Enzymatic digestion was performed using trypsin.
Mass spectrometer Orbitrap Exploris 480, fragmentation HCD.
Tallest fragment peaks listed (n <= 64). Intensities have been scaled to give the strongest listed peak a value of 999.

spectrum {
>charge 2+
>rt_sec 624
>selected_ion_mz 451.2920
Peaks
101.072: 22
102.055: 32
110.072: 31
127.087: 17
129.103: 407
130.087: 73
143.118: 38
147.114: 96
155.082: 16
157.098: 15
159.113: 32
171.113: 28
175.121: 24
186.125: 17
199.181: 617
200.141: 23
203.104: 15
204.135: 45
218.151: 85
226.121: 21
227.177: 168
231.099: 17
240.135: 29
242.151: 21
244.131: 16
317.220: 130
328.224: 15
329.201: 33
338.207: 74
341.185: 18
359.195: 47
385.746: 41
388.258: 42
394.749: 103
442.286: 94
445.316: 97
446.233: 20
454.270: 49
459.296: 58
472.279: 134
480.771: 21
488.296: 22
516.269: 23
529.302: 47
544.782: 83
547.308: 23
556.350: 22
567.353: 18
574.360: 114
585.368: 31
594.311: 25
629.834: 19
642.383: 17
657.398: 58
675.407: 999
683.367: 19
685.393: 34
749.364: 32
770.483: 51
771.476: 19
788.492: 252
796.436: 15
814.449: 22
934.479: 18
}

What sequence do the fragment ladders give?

Converting the precursor at m/z 451.2920 (2+) to neutral mass gives 900.569 Da.

y ions, from the C-terminus, starting at water plus a proton (19.018):
y1 147.114: +128.096 = K
y2 204.135: +57.021 = G
y3 317.220: +113.085 = L/I
y4 445.316: +128.096 = K
y5 574.360: +129.044 = E
y6 675.407: +101.047 = T
y7 788.492: +113.085 = L/I
Step from the last y ion to MH+: 113.08 = L/I

b fragments, read from the N-terminus, starting with one proton (1.007):
b2 227.177: +226.170 = perhaps L/I + L/I
b3 328.224: +101.047 = T
b5 585.368: +257.144 = perhaps E + K, or R + T (order unknown)
From the last b ion up to MH+ less water: 298.20 = residues left unassigned

Peptide: LLTEKLGK | calculated mass: 900.564 Da. Caveat: nothing in these steps tells L from I.

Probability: 0.99
Fragment ions: y1 = 147.114, y2 = 204.135, y3 = 317.220, y4 = 445.316, y5 = 574.360, y6 = 675.407, y6++ = 338.207, y7 = 788.492, y7++ = 394.749, b2 = 227.177, b3 = 328.224, b5 = 585.368, y1-H2O = 129.103, y1-NH3 = 130.087, y2-H2O = 186.125, y5-H2O = 556.350, y6-H2O = 657.398, y6-H2O++ = 329.201, y7-H2O = 770.483, y7-H2O++ = 385.746, b5-H2O = 567.353, a2 = 199.181, p-H2O++ = 442.286, LG-CO internal = 143.118, LG internal = 171.113, TE-CO internal = 203.104, TE internal = 231.099, TEK-H2O internal = 341.185, TEK internal = 359.195, LTEK internal = 472.279, immonium E = 102.055